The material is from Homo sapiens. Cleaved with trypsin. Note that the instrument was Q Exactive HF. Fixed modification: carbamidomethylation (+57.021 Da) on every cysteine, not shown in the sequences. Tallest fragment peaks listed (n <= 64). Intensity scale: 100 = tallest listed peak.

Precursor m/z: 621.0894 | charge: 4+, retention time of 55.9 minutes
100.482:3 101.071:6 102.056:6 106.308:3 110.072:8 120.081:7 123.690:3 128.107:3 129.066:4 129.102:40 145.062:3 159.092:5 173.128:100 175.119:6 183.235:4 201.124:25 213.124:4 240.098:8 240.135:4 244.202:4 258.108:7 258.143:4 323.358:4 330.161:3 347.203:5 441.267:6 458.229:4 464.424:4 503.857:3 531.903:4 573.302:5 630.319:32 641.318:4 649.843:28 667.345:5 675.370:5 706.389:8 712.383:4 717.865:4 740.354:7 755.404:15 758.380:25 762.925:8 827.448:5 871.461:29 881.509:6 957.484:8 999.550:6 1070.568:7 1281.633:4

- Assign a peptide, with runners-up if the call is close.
  SIEQLEKELLNGQKLQGPETAR
Est. probability: 99%

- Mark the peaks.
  {"101.071": "imm. Q", "102.056": "imm. E", "173.128": "a2", "175.119": "y1", "201.124": "b2", "240.098": "int EQ-H2O", "240.135": "int EK-H2O", "258.108": "int EQ", "258.143": "int EK", "330.161": "b3", "347.203": "y3", "458.229": "b4", "573.302": "y5", "630.319": "y6", "649.843": "y12++", "675.370": "y18+++", "706.389": "y13++", "712.383": "b19+++", "758.380": "y7", "762.925": "y14++", "827.448": "y15++", "871.461": "y8", "957.484": "b8", "999.550": "y9", "1070.568": "b9", "1281.633": "y12-NH3"}

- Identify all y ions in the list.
  y1, y3, y5, y6, y7, y8, y9, y12, y13, y14, y15 and y18.

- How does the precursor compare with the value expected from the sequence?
  The m/z should be 621.0881 in theory, so the error is +2.0 ppm.

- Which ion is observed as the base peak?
  Ion: a2. m/z: 173.128. Corresponds to the first 2 residues (SI), charge 1+, minus CO.

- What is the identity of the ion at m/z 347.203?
  The ion at m/z 347.203 is y3, corresponding to the last 3 residues (TAR), charge 1+.